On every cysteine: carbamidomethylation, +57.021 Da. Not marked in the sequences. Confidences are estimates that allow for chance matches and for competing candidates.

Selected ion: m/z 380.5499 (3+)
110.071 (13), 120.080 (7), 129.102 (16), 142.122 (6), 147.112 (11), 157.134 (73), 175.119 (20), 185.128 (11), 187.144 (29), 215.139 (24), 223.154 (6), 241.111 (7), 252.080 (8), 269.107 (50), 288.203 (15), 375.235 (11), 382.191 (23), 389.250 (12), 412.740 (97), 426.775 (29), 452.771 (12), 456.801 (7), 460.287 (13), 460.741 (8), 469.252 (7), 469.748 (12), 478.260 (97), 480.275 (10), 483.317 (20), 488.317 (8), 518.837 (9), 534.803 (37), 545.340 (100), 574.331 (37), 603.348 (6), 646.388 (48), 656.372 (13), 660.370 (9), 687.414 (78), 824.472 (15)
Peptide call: ALMHLNATLR
How sure: secure, 99%
Calculated mass: 1138.6281 Da
Precursor mass error: -0.2 ppm
Residues whose order the peaks leave open: none
Labelled peaks: 110.07 (imm. H), 157.13 (a2), 175.12 (y1), 185.13 (b2), 187.14 (internal-TL-CO), 215.14 (internal-TL), 241.11 (internal-MH-CO), 269.11 (internal-MH), 288.20 (y2), 382.19 (internal-LMH), 389.25 (y3), 412.74 (y7++), 460.29 (y4), 469.25 (y8-H2O++), 469.75 (y8-NH3++), 478.26 (y8++), 534.80 (y9++), 574.33 (y5), 687.41 (y6), 824.47 (y7)

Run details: How were the ions fragmented? By HCD. The sample consists of synthetic peptides.